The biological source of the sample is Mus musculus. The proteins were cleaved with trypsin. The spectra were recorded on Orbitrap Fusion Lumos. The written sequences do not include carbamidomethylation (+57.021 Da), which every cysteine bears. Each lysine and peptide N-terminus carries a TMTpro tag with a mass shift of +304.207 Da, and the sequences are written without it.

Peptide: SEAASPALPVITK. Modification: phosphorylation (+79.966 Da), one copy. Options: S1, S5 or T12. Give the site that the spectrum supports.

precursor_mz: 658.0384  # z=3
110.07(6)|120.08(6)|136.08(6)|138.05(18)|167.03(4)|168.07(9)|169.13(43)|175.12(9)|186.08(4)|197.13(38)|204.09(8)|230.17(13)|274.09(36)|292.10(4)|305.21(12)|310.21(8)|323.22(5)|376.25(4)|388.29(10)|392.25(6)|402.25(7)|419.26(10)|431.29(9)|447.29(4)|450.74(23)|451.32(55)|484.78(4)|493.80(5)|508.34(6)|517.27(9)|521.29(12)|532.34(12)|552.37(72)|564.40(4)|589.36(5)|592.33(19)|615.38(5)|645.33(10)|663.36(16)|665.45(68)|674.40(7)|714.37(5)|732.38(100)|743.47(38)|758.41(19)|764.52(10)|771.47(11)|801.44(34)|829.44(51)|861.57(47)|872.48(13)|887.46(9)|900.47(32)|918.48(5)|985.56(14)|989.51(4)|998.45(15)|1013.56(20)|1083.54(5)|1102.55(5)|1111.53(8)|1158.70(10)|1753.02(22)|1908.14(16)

Looking at b2 at 521.29, b3 at 592.33 and b4 at 663.36, the match is with S5, not with S1. A modification at S5 accounts for y2 at 552.37, y3 at 665.45 and y5 at 861.57, whereas one at T12 does not. SEAAS[Phospho]PALPVITK, with S5 as the site.

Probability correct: 99%
What each peak is: {"b5-H3PO4": 732.38, "y2": 552.37, "y3": 665.45, "y1": 451.32, "b6-H3PO4": 829.44, "y5": 861.57, "int. PV-CO": 169.13, "int. PV": 197.13, "b7-H3PO4": 900.47, "b8-H3PO4": 1013.56, "b3": 592.33, "b4": 663.36, "b7": 998.45, "b2": 521.29, "tag ion": 305.21, "y4": 764.52, "y5^2+": 431.29, "b8": 1111.53, "int. LPV": 310.21, "b1": 392.25, "a8": 1083.54}